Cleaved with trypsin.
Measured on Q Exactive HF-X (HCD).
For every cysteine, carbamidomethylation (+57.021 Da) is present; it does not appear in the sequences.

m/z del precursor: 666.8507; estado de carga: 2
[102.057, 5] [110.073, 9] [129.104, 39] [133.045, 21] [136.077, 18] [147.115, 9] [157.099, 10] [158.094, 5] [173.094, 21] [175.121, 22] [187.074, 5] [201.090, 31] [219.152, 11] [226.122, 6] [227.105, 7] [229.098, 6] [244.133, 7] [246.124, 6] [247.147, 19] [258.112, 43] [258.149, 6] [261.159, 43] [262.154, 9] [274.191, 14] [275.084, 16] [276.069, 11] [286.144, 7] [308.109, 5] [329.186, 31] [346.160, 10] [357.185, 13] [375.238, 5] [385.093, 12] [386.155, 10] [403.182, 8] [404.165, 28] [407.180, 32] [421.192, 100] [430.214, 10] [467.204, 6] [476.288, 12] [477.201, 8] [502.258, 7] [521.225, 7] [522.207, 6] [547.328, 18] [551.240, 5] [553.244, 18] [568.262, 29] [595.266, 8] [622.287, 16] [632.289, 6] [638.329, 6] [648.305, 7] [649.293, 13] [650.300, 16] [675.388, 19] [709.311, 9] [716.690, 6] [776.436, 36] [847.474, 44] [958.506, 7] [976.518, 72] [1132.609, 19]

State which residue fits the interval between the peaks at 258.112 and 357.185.
The spacing of 99.073 matches valine (V), whose residue mass is 99.068.

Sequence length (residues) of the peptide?
The peptide has 13 residues.

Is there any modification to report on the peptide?
Nope.

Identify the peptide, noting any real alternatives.
1. AEGVEATQATISR (prob. 0.99)

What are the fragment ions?
imm E at 102.06, y1-NH3 at 158.09, a2 at 173.09, y1 at 175.12, b2 at 201.09, b3 at 258.11, y2 at 262.15, internal EGV at 286.14, a4 at 329.19, b4 at 357.19, y3 at 375.24, y4 at 476.29, y5 at 547.33, y6 at 675.39, y7 at 776.44, y8 at 847.47, y9-H2O at 958.51, y9 at 976.52, y11 at 1132.61

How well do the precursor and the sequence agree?
The calculated value is m/z 666.8413, and the resulting error is +14.1 ppm.